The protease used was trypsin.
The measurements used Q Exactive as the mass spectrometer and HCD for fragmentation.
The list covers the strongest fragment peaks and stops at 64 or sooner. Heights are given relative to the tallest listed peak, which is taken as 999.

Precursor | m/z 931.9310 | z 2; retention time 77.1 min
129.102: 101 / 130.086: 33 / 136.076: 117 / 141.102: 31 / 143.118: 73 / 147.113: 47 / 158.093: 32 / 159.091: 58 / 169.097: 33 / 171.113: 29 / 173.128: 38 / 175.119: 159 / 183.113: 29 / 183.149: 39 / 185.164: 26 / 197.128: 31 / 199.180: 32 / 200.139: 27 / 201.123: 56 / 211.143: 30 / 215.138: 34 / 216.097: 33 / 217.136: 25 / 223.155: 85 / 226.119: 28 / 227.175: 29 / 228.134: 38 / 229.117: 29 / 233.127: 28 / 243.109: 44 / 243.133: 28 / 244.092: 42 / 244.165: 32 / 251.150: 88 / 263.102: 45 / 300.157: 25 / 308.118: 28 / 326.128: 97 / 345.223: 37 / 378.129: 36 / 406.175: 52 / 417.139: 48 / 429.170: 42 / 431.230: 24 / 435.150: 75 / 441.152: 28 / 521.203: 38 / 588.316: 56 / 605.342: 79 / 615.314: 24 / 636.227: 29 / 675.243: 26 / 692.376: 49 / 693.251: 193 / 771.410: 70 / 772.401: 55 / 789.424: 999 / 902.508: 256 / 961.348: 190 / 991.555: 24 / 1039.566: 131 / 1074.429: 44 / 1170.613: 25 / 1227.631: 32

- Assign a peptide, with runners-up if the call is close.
  #1 (pyro)-QFFDDGMHLPSPYGIR (prob. 99%)

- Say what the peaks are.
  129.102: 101 unassigned / 130.086: 33 unassigned / 136.076: 117 immonium Y / 141.102: 31 unassigned / 143.118: 73 internal GI-CO / 147.113: 47 unassigned / 158.093: 32 y(1)-NH3 / 159.091: 58 unassigned / 169.097: 33 unassigned / 171.113: 29 internal GI / 173.128: 38 unassigned / 175.119: 159 y(1) / 183.113: 29 unassigned / 183.149: 39 internal LP-CO / 185.164: 26 unassigned / 197.128: 31 unassigned / 199.180: 32 unassigned / 200.139: 27 unassigned / 201.123: 56 unassigned / 211.143: 30 internal LP / 215.138: 34 unassigned / 216.097: 33 unassigned / 217.136: 25 unassigned / 223.155: 85 internal HL-CO / 226.119: 28 unassigned / 227.175: 29 unassigned / 228.134: 38 unassigned / 229.117: 29 unassigned / 233.127: 28 unassigned / 243.109: 44 unassigned / 243.133: 28 unassigned / 244.092: 42 unassigned / 244.165: 32 unassigned / 251.150: 88 internal HL / 263.102: 45 internal FD / 300.157: 25 unassigned / 308.118: 28 unassigned / 326.128: 97 internal GMH / 345.223: 37 y(3) / 378.129: 36 internal FDD / 406.175: 52 b(3) / 417.139: 48 unassigned / 429.170: 42 unassigned / 431.230: 24 internal PYGI / 435.150: 75 internal FDDG / 441.152: 28 internal DGMH / 521.203: 38 b(4) / 588.316: 56 y(5)-NH3 / 605.342: 79 y(5) / 615.314: 24 internal PSPYGI / 636.227: 29 b(5) / 675.243: 26 b(6)-H2O / 692.376: 49 y(6) / 693.251: 193 b(6) / 771.410: 70 y(7)-H2O / 772.401: 55 y(7)-NH3 / 789.424: 999 y(7) / 902.508: 256 y(8) / 961.348: 190 b(8) / 991.555: 24 unassigned / 1039.566: 131 y(9) / 1074.429: 44 b(9) / 1170.613: 25 y(10) / 1227.631: 32 y(11)